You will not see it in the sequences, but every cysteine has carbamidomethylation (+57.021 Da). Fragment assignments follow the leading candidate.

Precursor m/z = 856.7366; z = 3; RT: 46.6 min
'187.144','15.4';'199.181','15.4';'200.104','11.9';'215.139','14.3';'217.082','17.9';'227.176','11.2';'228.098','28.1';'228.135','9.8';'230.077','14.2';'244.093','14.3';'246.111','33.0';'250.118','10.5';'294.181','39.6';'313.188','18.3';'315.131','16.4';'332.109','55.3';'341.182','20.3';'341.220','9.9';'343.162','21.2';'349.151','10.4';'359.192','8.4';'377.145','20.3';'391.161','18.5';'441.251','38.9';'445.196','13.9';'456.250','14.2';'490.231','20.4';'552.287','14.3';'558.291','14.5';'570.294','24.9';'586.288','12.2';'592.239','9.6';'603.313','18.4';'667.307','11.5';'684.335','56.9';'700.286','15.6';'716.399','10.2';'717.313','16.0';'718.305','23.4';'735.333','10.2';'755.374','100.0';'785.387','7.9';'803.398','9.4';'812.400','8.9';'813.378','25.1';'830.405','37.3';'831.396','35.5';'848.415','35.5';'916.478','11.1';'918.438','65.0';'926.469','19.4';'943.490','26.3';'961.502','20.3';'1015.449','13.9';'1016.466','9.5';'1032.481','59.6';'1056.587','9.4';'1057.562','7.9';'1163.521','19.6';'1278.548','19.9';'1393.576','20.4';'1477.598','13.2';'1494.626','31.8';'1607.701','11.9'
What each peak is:
294.18,y2
441.25,y3
570.29,y4
684.34,y5
755.37,y6
918.44,y7
1032.48,y8
1163.52,y9
1278.55,y10
1393.58,y11
1494.63,y12
1607.70,y13
246.11,b3
359.19,b4
735.33,b7
848.42,b8
961.50,b9
552.29,y4-H2O
667.31,y5-NH3
1015.45,y8-NH3
1477.60,y12-NH3
228.10,b3-H2O
341.18,b4-H2O
718.31,b7-NH3
830.41,b8-H2O
831.40,b8-NH3
943.49,b9-H2O
1057.56,b10-NH3
187.14,internal-TI-CO
199.18,internal-LL-CO
215.14,internal-TI
217.08,internal-TD
227.18,internal-LL
228.14,internal-NL
230.08,internal-DN
244.09,internal-NE
315.13,internal-ANE
332.11,internal-TDD
341.22,internal-NLL
343.16,internal-DNL
349.15,internal-NYA
377.15,internal-FDN
391.16,internal-NEF
445.20,internal-ITDD
490.23,internal-IFDN
Rank 1: SGTIFDNLLITDDMNYANEFFK
Est. probability: 0.99
Modified residues: none | Formula: C116H170N26O38S | Calculated mass: 2567.1890 Da | Precursor error: -0.4 ppm | Explained intensity: 82% | Protein: Calreticulin (M513_04102, A0A085NG03) | Position in protein: 327-348 | Organism: Trichuris suis

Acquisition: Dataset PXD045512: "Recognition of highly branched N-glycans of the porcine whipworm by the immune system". Species of origin: Trichuris suis. The protease here was trypsin. Spectra were acquired on Q Exactive.